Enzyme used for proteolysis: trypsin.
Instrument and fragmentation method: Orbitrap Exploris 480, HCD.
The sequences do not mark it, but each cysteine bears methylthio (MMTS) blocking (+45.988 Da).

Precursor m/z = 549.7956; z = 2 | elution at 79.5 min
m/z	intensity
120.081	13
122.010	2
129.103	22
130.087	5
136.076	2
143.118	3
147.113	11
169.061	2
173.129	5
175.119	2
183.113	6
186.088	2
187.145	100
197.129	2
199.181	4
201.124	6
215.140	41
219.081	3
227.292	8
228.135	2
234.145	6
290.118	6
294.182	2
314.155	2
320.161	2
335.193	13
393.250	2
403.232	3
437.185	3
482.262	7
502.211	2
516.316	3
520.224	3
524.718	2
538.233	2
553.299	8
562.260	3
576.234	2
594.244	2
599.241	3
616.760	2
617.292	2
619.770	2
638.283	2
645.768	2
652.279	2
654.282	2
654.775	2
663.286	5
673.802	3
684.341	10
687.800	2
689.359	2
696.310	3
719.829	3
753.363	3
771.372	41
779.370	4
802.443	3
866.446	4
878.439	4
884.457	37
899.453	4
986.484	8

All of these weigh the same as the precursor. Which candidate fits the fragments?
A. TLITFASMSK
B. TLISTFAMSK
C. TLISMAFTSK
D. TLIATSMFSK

C (TLISMAFTSK). Matched b and y ions by option: 5 for A, 6 for B, 9 for C and 5 for D.

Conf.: 99%
Matched peaks: 147.113 y_1, 234.145 y_2, 335.193 y_3, 482.262 y_4, 553.299 y_5, 684.341 y_6, 771.372 y_7, 884.457 y_8, 215.140 b_2, 129.103 y_1-H2O, 130.087 y_1-NH3, 753.363 y_7-H2O, 866.446 y_8-H2O, 197.129 b_2-H2O, 187.145 a_2, 173.129 internal IS-CO, 183.113 internal IS-H2O, 201.124 internal IS, 219.081 internal SM, 290.118 internal SMA, 320.161 internal AFT, 437.185 internal SMAF, 120.081 immonium F